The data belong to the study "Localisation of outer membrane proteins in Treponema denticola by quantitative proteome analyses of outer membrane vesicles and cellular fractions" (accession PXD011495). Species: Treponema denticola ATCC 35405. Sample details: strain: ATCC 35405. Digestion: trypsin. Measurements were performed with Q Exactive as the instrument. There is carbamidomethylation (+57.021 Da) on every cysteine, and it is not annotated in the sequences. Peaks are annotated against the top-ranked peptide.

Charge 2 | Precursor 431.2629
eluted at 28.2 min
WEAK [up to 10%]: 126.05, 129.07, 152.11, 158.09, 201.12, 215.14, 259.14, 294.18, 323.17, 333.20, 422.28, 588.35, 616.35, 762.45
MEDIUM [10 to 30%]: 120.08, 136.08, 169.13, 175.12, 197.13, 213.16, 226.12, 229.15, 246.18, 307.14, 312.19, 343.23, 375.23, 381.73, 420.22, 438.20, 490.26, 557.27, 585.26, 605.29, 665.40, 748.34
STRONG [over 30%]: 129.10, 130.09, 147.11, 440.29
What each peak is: 147.11 is y1 +K | 246.18 is y2 +V | 343.23 is y3 +P | 440.29 is y4 +P | 665.40 is y6 +PQ | 333.20 is y6++ | 762.45 is y7 +P | 381.73 is y7++ | 197.13 is b2 +VP | 294.18 is b3 +P | 616.35 is b6 +QPP | 129.10 is y1-H2O | 130.09 is y1-NH3 | 229.15 is y2-NH3 | 169.13 is a2 | 588.35 is a6 | 226.12 is int. PQ | 323.17 is int. PPQ | 420.22 is int. PPQP
First choice: VPPQPPVK (confident)
Modified residues: none | Precursor error: -0.9 ppm | Bond coverage: 7 of 7 | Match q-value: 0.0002 | Source protein: Glycine reductase complex selenoprotein GrdB2 (grdB-2, Q73KU8) | Organism: Treponema denticola | Observed mass: 860.511 Da | Residues the ladder does not order: none